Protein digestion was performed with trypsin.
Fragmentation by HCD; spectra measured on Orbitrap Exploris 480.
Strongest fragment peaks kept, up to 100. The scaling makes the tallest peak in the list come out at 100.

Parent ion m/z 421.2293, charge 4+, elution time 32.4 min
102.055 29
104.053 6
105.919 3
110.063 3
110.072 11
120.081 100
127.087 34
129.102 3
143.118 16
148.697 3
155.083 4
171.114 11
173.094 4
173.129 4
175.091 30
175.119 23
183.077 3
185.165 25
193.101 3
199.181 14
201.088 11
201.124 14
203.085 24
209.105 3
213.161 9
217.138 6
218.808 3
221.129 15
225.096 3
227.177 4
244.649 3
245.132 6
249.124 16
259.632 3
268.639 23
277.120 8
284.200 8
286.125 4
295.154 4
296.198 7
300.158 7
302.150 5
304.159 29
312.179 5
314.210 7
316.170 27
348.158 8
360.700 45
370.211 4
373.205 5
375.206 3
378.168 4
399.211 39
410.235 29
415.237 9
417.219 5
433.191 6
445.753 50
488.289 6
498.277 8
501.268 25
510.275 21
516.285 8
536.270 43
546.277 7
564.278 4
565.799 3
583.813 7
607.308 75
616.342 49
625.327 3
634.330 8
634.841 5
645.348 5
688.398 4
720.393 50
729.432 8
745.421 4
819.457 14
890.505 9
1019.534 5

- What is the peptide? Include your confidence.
  AMLVTFEAVIAHSHR, 99%

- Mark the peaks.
  175.12 is y1+ | 312.18 is y2+ | 399.21 is y3+ | 536.27 is y4+ | 268.64 is y4++ | 607.31 is y5+ | 304.16 is y5++ | 720.39 is y6+ | 360.70 is y6++ | 819.46 is y7+ | 410.24 is y7++ | 890.51 is y8+ | 445.75 is y8++ | 1019.53 is y9+ | 510.28 is y9++ | 583.81 is y10++ | 634.33 is y11++ | 203.09 is b2+ | 316.17 is b3+ | 415.24 is b4+ | 516.29 is b5+ | 295.15 is y2-NH3+ | 259.63 is y4-H2O++ | 501.27 is y9-H2O++ | 625.33 is y11-H2O++ | 498.28 is b5-H2O+ | 645.35 is b6-H2O+ | 175.09 is a2+ | 488.29 is a5+ | 143.12 is int AV-CO | 171.11 is int AV | 173.09 is int EA-CO | 173.13 is int VT-CO | 183.08 is int EA-H2O | 185.17 is int LV-CO | 201.09 is int EA | 201.12 is int VT | 209.11 is int AH | 213.16 is int LV | 217.14 is int ML-CO | 221.13 is int TF-CO | 245.13 is int ML | 249.12 is int TF | 277.12 is int FE | 284.20 is int AVI | 296.20 is int LVT-H2O | 300.16 is int EAV | 314.21 is int LVT | 348.16 is int FEA | 378.17 is int TFE | 102.06 is immonium E | 104.05 is immonium M | 110.07 is immonium H | 120.08 is immonium F